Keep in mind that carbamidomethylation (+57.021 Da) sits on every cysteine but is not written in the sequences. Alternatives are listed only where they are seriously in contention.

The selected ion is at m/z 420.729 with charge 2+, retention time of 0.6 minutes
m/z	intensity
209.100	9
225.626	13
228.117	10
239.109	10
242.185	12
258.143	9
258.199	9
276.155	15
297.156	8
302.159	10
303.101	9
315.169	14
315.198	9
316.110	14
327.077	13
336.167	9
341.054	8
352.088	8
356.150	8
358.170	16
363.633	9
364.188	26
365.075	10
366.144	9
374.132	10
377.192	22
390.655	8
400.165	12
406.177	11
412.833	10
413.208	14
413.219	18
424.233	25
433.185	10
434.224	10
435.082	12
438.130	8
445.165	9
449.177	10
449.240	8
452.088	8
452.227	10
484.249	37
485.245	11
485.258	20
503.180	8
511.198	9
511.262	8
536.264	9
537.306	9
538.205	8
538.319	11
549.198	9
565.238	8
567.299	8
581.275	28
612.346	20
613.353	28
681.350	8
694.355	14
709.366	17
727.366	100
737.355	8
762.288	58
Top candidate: LDKAHEK
Assignment confidence: 0.45
Close rivals: IDKAHEK, 0.45
Peak annotations (best match): 727.366 = y6+ | 484.249 = y4+ | 364.188 = y6++ | 612.346 = y5+ | 413.219 = y3+ | 709.366 = y6-H2O+ | 276.155 = y2+ | 694.355 = b6+ | 452.227 = int. DKAH | 258.143 = y2-H2O+

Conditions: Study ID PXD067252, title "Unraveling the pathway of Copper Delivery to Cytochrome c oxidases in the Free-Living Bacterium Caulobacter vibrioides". Sample species: Caulobacter vibrioides NA1000. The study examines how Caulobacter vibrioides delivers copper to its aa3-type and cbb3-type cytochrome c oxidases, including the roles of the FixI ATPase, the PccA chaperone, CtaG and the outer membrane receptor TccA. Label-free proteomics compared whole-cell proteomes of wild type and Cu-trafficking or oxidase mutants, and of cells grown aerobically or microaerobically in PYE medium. The sample: strain: NA1000; material: whole cells. The digestion used trypsin. Data acquired on timsTOF Pro.